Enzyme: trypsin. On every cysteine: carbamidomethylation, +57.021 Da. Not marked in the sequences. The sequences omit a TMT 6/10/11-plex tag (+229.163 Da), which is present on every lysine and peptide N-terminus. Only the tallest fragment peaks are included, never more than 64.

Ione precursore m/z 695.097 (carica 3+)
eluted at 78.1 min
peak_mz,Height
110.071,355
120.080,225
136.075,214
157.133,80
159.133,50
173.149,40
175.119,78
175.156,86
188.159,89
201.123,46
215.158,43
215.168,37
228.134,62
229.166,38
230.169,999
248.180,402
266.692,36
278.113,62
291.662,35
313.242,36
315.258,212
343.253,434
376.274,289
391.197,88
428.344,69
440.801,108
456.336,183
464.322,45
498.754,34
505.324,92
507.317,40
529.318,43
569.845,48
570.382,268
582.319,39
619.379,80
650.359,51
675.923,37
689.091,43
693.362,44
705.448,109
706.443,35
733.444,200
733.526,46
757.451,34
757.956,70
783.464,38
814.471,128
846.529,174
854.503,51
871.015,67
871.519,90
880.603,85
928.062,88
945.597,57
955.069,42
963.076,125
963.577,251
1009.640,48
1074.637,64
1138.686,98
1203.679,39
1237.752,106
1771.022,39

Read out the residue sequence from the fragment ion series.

Precursor m/z 695.097, charge 3+, neutral mass 2082.269 Da.

The y-ion series, read from the C-terminus, with a start of 19.018 (water plus a proton):
y1 376.274: +357.256 = K(+229.16)
y2 733.526: +357.252 = K(+229.16)
y3 880.603: +147.077 = F
y4 1009.640: +129.037 = E
y5 1138.686: +129.046 = E
y6 1237.752: +99.066 = V
Interval from the last y ion to the full peptide (MH+): 845.52 = unidentified residues

The b series goes from the N-terminus, and its starting value is a proton (1.007):
b1 343.253: +342.246 = L/I with the terminal +229.16
b2 456.336: +113.083 = L/I
b3 570.382: +114.046 = N
b4 733.444: +163.062 = Y
b5 846.529: +113.085 = L/I
b6 945.597: +99.068 = V
b7 1074.637: +129.040 = E
b8 1203.679: +129.042 = E
From the last b ion to the whole peptide (MH+ - H2O): 861.59 = unidentified residues

Calculated mass 2082.270 Da; matched peptide LINYLVEEFKK. Note that the steps do not separate L from I.

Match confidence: 0.99
Assigned peaks: 120.080 [Imm-F], 136.075 [Imm-Y], 228.134 [internal-IN], 230.169 [intact tag], 278.113 [internal-NY], 315.258 [a1], 343.253 [b1], 376.274 [y1], 391.197 [internal-INY], 428.344 [a2], 440.801 [y3 2+], 456.336 [b2], 505.324 [y4 2+], 569.845 [y5 2+], 570.382 [b3], 619.379 [y6 2+], 675.923 [y7 2+], 689.091 [p-H2O 3+], 705.448 [a4], 733.444 [b4], 733.526 [y2], 757.451 [y8 2+], 814.471 [y9 2+], 846.529 [b5], 854.503 [b10 2+], 871.015 [y10 2+], 871.519 [y10 2+ isotope], 880.603 [y3], 945.597 [b6], 1009.640 [y4], 1074.637 [b7], 1138.686 [y5], 1203.679 [b8], 1237.752 [y6]